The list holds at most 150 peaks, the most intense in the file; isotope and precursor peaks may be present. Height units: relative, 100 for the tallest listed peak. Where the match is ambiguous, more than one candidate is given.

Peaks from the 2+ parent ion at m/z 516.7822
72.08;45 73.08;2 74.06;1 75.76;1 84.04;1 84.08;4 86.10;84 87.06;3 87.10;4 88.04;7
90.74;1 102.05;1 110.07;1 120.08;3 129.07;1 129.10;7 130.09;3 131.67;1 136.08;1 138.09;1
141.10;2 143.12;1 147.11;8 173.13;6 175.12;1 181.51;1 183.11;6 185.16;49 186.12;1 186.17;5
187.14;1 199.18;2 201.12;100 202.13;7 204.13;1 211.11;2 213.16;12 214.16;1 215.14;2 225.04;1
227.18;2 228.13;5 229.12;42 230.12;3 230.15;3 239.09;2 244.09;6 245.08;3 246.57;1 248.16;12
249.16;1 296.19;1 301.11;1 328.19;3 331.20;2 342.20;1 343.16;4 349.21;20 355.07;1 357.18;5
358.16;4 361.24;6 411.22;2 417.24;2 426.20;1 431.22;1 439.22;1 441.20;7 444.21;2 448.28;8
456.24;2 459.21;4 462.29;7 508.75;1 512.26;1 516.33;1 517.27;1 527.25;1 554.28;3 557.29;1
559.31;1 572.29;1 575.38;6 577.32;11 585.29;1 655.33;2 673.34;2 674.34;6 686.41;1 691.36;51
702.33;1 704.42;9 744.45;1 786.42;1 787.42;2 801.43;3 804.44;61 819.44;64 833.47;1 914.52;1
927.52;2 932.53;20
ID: DLLNEVTTK
Probability correct: 0.99
Formula: C44H77N11O17; Precursor error: -0.0 ppm; Explained intensity: 67%; Bond coverage: 7 of 8; Precursor neutral mass: 1031.550 Da
Assigned peaks:
m/z 147.11: y1 +K
m/z 248.16: y2 +T
m/z 349.21: y3 +T
m/z 448.28: y4 +V
m/z 577.32: y5 +E
m/z 691.36: y6 +N
m/z 804.44: y7 +L
m/z 229.12: b2 +DL
m/z 342.20: b3 +L
m/z 456.24: b4 +N
m/z 585.29: b5 +E
m/z 129.10: y1-H2O
m/z 130.09: y1-NH3
m/z 230.15: y2-H2O
m/z 331.20: y3-H2O
m/z 559.31: y5-H2O
m/z 674.34: y6-NH3
m/z 787.42: y7-NH3
m/z 211.11: b2-H2O
m/z 439.22: b4-NH3
m/z 88.04: a1
m/z 201.12: a2
m/z 557.29: a5
m/z 199.18: internal LL-CO
m/z 227.18: internal LL
m/z 228.13: internal LN
m/z 244.09: internal NE
m/z 343.16: internal NEV
m/z 357.18: internal LNE
m/z 431.22: internal EVTT
m/z 444.21: internal NEVT
m/z 72.08: immonium V
m/z 74.06: immonium T
m/z 84.04: immonium E-H2O
m/z 84.08: immonium K-NH3
m/z 86.10: immonium L/I
m/z 87.06: immonium N
m/z 102.05: immonium E
m/z 73.08: immonium V isotope
m/z 87.10: immonium L/I isotope
m/z 202.13: a2 isotope
m/z 230.12: b2 isotope
m/z 249.16: y2 isotope

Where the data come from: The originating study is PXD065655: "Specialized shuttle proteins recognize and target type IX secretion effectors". The biological material was derived from Flavobacterium johnsoniae. Conditions of this sample: strain: CJ1827 (streptomycin-resistant derivative of ATCC 17061); material: cell lysate; medium: Casitone Yeast Extract (CYE); extract: anti-GFP co-immunoprecipitation after DSSO cross-linking. Protease: trypsin. These spectra were measured on Q Exactive Plus. Multiply charged fragments may be listed at their singly charged m/z, since the data were charge-deconvoluted.